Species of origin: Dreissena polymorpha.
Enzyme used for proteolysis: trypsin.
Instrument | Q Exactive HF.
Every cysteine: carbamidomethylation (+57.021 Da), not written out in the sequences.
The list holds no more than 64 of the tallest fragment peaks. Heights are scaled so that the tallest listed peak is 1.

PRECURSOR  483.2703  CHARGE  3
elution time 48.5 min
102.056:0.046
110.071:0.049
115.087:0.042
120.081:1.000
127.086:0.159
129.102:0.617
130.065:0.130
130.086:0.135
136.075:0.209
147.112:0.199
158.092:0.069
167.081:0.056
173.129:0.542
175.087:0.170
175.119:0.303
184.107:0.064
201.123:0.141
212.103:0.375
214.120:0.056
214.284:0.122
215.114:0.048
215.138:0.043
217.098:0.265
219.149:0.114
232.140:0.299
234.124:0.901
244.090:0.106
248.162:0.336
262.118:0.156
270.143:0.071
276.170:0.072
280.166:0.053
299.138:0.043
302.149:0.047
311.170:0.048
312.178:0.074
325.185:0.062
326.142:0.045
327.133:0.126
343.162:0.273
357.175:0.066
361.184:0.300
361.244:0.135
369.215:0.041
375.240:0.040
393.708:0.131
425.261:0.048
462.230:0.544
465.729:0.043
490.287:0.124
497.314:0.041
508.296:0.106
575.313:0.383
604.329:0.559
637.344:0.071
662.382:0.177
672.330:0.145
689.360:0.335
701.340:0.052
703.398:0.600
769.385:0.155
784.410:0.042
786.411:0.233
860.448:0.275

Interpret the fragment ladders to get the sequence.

Precursor (3+) at m/z 483.2703: neutral mass 1446.789 Da.

Starting from water plus a proton (19.018), the y series reads from the C-terminus:
y1 175.119: +156.101 = R
y2 232.140: +57.021 = G
y3 361.184: +129.044 = E
y4 462.230: +101.046 = T
y5 575.313: +113.083 = L/I
y6 689.360: +114.047 = N
y7 786.411: +97.051 = P
Mass difference, last y ion to MH+: 661.39 = a stretch of undetermined residues

b fragments, read from the N-terminus, starting with one proton (1.007):
b2 276.170: +275.163 = a gap that could be F + K
b3 375.240: +99.070 = V
b 662.382: +287.142 = a gap that could be M + R, or T + W

Combined: [gap 275.163]V[gap 287.142]PNLTEGR. These steps give only the mass of each gap. Mass does not tell L from I, so L stands for either.

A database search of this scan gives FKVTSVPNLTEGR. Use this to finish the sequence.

Gap 275.163 -> FK (275.163)
Gap 287.142 -> TSV (287.148)
Whole peptide: calculated 1446.783 Da, measured 1446.789.

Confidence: 0.98
Peaks accounted for:
immonium E: 102.056
immonium F: 120.081
y1-NH3: 158.092
y1: 175.119
y2-NH3: 215.114
y2: 232.140
b2: 276.170
internal-VPN: 311.170
internal-PNL: 325.185
y3: 361.184
b3: 375.240
y7++: 393.708
y4: 462.230
y5: 575.313
b12++: 637.344
b6: 662.382
y6-NH3: 672.330
y6: 689.360
y7-NH3: 769.385
y7: 786.411